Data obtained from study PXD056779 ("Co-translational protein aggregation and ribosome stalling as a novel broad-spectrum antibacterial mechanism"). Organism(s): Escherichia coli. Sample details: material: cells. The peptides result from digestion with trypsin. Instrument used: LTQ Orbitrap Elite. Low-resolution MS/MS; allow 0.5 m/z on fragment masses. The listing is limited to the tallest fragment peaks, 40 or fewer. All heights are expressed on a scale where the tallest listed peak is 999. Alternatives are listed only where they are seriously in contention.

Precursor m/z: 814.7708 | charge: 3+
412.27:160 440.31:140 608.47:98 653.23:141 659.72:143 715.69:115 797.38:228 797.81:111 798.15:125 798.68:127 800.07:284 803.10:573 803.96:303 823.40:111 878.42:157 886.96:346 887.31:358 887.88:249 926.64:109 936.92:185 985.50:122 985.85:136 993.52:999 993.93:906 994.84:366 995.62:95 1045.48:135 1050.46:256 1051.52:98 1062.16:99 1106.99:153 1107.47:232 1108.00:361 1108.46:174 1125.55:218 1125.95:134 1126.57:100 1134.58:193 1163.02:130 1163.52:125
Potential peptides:
* QTNINVQTLLTEAILTENRDR [very strong, 99%]
Explained intensity: 32%; Species: Escherichia coli; Specificity: one end was not made by the enzyme
Ion assignments:
mz,ion
993.52,y17^2
887.31,y15^2
1050.46,y18^2
1125.55,b10
1134.58,b20^2
936.92,y16^2
1106.99,y19^2
659.72,y11^2
653.23,b6-NH3
440.31,b4-NH3 or y11^3
823.40,y14^2